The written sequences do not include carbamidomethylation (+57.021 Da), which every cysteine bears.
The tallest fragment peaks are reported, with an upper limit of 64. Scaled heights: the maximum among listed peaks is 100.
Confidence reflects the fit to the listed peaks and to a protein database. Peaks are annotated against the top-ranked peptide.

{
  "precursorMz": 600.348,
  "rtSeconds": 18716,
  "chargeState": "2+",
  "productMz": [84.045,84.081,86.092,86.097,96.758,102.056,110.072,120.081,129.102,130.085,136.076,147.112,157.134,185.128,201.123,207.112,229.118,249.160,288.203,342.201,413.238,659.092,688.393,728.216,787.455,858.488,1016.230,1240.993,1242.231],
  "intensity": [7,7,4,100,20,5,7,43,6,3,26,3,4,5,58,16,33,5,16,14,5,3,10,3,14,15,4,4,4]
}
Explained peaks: 147.112: y1; 688.393: y6; 787.455: y7; 858.488: y8; 229.118: b2; 342.201: b3; 413.238: b4; 129.102: y1-H2O; 130.085: y1-NH3; 201.123: a2; 157.134: int. IA-CO; 185.128: int. IA; 84.045: immonium E-H2O; 84.081: immonium K-NH3; 86.097: immonium L/I; 102.056: immonium E
ID: DIIAVADILEK
P(correct): 0.99
Molecular formula: C54H94N12O18; Bond coverage: 5 of 10; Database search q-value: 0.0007; Protein: GrpE protein homolog (TRIADDRAFT_21754, B3RNA7); Residues: 82-92; Order not fixed by the main ion series: D1-I2, A6-E10

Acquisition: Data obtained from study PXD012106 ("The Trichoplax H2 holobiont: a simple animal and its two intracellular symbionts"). The sample was prepared from Trichoplax sp. H2. Experimental condition: material: whole animals. The proteins had been digested by trypsin. Note that the data were acquired on Q Exactive with HCD fragmentation.